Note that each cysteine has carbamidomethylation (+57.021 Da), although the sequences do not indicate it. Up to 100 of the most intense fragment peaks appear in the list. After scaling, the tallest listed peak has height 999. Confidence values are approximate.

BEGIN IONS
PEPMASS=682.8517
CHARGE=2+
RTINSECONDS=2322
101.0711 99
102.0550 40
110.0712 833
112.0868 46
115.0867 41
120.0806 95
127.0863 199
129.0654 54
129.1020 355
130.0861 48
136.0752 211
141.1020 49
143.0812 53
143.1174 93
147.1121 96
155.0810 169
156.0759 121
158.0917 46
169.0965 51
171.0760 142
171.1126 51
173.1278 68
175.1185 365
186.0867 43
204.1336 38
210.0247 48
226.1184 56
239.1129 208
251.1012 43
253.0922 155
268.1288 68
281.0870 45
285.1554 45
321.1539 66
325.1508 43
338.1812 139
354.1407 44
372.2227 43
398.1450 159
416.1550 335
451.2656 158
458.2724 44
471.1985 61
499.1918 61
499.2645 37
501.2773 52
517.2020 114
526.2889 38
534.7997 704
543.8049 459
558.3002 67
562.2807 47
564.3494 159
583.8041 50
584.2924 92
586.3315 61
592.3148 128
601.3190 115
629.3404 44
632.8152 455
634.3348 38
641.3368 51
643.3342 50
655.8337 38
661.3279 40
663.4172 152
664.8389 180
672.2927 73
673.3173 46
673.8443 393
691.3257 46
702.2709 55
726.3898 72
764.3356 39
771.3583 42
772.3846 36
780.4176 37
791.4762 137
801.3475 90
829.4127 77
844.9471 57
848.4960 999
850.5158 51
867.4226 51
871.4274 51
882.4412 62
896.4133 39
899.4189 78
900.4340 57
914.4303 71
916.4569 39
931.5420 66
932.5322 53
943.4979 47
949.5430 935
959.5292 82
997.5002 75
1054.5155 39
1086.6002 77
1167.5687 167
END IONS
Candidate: YN[Deamidated]HTGQVIIYR, probability 99%
Cleavages seen: 10 of 10 | Source protein: Integrin alpha-1 (ITGA1, P56199) | Location: 459-469 | Species: Homo sapiens
Matched peaks: 101.0711 immonium Q | 110.0712 immonium H | 112.0868 immonium R-NH3 | 136.0752 immonium Y | 158.0917 y1-NH3 | 175.1185 y1 | 186.0867 internal-GQ | 239.1129 internal-HT | 251.1012 a2 | 253.0922 internal-N[Deamidated]H | 285.1554 internal-GQV | 321.1539 y2-NH3 | 338.1812 y2 | 354.1407 internal-N[Deamidated]HT | 398.1450 b3-H2O | 416.1550 b3 | 451.2656 y3 | 499.1918 b4-H2O | 517.2020 b4 | 534.7997 y9-H2O(2+) | 543.8049 y9(2+) | 564.3494 y4 | 592.3148 y10-H2O(2+) | 601.3190 y10(2+) | 663.4172 y5 | 673.8443 precursor-H2O(2+) | 791.4762 y6 | 801.3475 b7 | 848.4960 y7 | 914.4303 b8 | 949.5430 y8 | 1086.6002 y9

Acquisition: organism=Homo sapiens. Conditions of this sample: material: lung tissue; clinical group: adjacent non-malignant lung tissue; method: nanoLC-MS/MS, Q Exactive Plus, data-dependent, label-free. Proteolytic enzyme: trypsin. The fragments were produced by HCD.